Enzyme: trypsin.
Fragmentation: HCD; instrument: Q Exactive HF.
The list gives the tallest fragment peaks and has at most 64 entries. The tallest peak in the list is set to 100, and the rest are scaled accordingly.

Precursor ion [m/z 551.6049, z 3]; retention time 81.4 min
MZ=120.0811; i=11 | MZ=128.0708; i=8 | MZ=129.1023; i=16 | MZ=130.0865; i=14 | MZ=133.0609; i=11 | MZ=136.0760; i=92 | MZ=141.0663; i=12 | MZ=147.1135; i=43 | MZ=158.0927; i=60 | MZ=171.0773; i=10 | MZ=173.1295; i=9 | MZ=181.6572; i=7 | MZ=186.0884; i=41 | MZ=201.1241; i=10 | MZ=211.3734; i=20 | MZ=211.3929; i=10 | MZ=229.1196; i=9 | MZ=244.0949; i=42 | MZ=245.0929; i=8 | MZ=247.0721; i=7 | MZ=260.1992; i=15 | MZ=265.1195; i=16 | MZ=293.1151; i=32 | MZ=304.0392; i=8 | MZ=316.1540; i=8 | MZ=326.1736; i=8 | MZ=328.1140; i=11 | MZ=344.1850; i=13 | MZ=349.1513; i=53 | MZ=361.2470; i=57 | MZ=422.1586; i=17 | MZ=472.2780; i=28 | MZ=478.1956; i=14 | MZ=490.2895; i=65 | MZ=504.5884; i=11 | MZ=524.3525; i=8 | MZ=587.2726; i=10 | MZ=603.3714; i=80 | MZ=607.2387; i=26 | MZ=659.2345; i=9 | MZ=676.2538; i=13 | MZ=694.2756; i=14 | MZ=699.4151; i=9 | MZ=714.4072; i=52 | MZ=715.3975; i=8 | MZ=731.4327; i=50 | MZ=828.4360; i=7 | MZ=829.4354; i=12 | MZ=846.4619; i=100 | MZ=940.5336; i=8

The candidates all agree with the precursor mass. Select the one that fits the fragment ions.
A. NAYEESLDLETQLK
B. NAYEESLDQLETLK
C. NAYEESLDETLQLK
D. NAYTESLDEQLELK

NAYEESLDQLETLK (B).

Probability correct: 99%
Fragment ions:
- 129.1023: y1-18
- 130.0865: y1-17
- 136.0760: imm Y
- 147.1135: y1
- 158.0927: a2
- 173.1295: int. SL-28
- 186.0884: b2
- 201.1241: int. SL
- 229.1196: int. LD
- 244.0949: int. DQ
- 260.1992: y2
- 265.1195: int. YE-28
- 293.1151: int. YE
- 316.1540: int. SLD
- 326.1736: int. LET-18
- 344.1850: int. LET
- 349.1513: b3
- 361.2470: y3
- 422.1586: int. YEE
- 472.2780: y4-18
- 478.1956: b4
- 490.2895: y4
- 603.3714: y5
- 607.2387: b5
- 676.2538: b6-18
- 694.2756: b6
- 714.4072: y6-17
- 731.4327: y6
- 829.4354: y7-17
- 846.4619: y7